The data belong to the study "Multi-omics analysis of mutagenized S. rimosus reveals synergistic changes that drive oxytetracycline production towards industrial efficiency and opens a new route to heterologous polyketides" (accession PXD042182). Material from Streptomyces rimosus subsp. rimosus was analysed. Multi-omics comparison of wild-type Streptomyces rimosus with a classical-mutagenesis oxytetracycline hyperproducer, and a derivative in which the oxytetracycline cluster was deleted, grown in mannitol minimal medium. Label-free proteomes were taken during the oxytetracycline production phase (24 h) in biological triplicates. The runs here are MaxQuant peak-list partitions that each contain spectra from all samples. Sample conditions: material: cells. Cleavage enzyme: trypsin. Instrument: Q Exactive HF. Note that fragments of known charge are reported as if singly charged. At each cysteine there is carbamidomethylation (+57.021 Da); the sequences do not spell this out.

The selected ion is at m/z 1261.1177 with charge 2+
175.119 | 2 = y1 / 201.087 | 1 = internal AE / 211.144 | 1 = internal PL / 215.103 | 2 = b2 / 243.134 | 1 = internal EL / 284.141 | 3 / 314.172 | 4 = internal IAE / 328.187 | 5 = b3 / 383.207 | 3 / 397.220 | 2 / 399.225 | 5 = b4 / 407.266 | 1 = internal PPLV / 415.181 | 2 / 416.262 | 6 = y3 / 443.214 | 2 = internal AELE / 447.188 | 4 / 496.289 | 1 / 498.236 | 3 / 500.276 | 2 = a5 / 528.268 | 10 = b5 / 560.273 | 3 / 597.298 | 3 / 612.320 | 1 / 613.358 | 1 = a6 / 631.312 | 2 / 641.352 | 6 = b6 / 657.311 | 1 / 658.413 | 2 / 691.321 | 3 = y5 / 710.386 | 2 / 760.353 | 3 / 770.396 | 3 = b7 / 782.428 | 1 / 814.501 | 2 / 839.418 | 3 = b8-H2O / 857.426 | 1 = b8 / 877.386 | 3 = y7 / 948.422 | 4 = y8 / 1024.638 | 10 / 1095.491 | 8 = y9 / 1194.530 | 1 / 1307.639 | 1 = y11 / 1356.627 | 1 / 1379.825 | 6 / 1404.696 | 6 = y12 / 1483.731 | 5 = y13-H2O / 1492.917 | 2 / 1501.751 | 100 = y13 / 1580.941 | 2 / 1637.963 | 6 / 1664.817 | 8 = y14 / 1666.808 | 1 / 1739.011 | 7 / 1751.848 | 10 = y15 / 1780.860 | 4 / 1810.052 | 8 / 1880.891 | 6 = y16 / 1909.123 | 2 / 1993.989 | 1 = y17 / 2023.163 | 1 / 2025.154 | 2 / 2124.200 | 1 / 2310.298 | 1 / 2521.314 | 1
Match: DVIAELESYPPLVFAGECDQLR (prob. 99%)
Calculated monoisotopic mass: 2520.2206 Da
Intensity explained: 69%
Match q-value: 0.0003
Protein: Phospho-2-dehydro-3-deoxyheptonate aldolase (aroH2, A0ABY3Z8L0)
Organism: Streptomyces rimosus
Residues the ladder does not order: D1-V2, L12-V13, G16-E17, C18-D19, Q20-L21